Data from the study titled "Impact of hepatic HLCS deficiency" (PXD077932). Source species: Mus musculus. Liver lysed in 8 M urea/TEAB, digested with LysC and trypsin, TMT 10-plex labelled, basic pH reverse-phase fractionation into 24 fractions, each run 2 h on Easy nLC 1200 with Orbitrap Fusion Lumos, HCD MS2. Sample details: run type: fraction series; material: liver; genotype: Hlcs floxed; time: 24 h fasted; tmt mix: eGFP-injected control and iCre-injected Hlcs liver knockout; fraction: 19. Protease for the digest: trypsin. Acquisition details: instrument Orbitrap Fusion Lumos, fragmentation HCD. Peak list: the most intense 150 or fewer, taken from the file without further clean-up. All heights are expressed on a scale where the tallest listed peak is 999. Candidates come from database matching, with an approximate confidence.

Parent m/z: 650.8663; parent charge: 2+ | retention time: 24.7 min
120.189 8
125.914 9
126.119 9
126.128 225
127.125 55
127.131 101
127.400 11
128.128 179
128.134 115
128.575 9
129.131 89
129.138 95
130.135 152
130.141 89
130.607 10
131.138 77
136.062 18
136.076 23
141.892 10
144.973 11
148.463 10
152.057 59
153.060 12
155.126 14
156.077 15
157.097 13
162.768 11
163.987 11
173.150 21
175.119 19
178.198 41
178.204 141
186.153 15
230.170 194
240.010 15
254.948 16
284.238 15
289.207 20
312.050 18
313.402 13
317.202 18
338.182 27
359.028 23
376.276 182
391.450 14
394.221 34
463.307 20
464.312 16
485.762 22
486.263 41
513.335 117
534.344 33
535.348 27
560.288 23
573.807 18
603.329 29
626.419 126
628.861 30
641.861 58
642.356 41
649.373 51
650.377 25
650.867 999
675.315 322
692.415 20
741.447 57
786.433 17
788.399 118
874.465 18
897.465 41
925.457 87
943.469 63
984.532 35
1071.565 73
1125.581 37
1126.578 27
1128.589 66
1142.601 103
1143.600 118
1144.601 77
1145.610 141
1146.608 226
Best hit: [TMT6plex]-SNEDLHK[TMT6plex] (confidence 0.95)
PTMs: a TMT 6/10/11-plex tag on the N-terminus and a TMT 6/10/11-plex tag on K7 | Molecular formula: C50[13C]8H95N13[15N]2O18 | Precursor mass error: -0.6 ppm | Share of listed intensity explained: 64% | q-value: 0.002 | Protein: Large ribosomal subunit protein uL29m (Mrpl47, Q8K2Y7) | Location: 96-102 | Organism: Mus musculus | Precursor neutral mass: 1299.718 Da
Ions assigned: 650.867 -> p²⁺ | 675.315 -> b4 | 126.128 -> reporter ion | 230.170 -> intact tag | 376.276 -> y1 | 128.128 -> reporter ion | 130.135 -> reporter ion | 626.419 -> y3 | 788.399 -> b5 | 513.335 -> y2 | 128.134 -> reporter ion | 127.131 -> reporter ion | 129.138 -> reporter ion | 129.131 -> reporter ion | 130.141 -> reporter ion | 925.457 -> b6 | 131.138 -> reporter ion | 641.861 -> p-H2O²⁺ | 741.447 -> y4 | 127.125 -> reporter ion | 897.465 -> a6 | 984.532 -> y6 | 560.288 -> b3 | 289.207 -> a1 | 317.202 -> b1 | 126.119 -> reporter ion